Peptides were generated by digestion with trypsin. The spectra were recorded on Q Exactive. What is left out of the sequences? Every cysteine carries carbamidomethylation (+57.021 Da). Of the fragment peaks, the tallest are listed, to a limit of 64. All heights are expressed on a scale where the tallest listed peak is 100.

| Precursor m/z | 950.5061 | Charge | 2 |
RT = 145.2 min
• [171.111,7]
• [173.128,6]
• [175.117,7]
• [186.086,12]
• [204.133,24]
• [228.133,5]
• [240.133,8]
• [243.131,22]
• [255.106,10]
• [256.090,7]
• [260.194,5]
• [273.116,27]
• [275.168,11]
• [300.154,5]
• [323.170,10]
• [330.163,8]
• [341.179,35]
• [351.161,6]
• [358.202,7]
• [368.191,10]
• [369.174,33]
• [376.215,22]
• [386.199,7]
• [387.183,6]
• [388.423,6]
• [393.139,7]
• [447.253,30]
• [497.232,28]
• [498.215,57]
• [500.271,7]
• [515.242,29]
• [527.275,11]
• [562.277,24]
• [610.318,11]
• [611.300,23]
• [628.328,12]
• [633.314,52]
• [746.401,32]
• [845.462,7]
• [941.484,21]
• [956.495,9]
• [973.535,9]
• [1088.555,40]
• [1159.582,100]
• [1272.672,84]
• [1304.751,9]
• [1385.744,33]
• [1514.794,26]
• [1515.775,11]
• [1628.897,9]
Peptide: QGSLEILADQVIADATAGK
Chance of being right: 99%
Modifications: none | Calculated monoisotopic mass: 1898.9949 Da | Error: +1.4 ppm | Explained intensity: 86% | Order taken from the database: Q1-G2, G18-K19
Marked peaks: 204.133 is y2, 275.168 is y3, 376.215 is y4, 447.253 is y5, 562.277 is y6, 633.314 is y7, 746.401 is y8, 845.462 is y9, 973.535 is y10, 1088.555 is y11, 1159.582 is y12, 1272.672 is y13, 1385.744 is y14, 1514.794 is y15, 186.086 is b2, 273.116 is b3, 386.199 is b4, 515.242 is b5, 628.328 is b6, 358.202 is y4-H2O, 956.495 is y10-NH3, 255.106 is b3-H2O, 256.090 is b3-NH3, 368.191 is b4-H2O, 369.174 is b4-NH3, 497.232 is b5-H2O, 498.215 is b5-NH3, 610.318 is b6-H2O, 611.300 is b6-NH3, 941.484 is precursor-H2O++, 228.133 is internal QV, 243.131 is internal LE, 300.154 is internal LAD, 330.163 is internal SLE, 387.183 is internal GSLE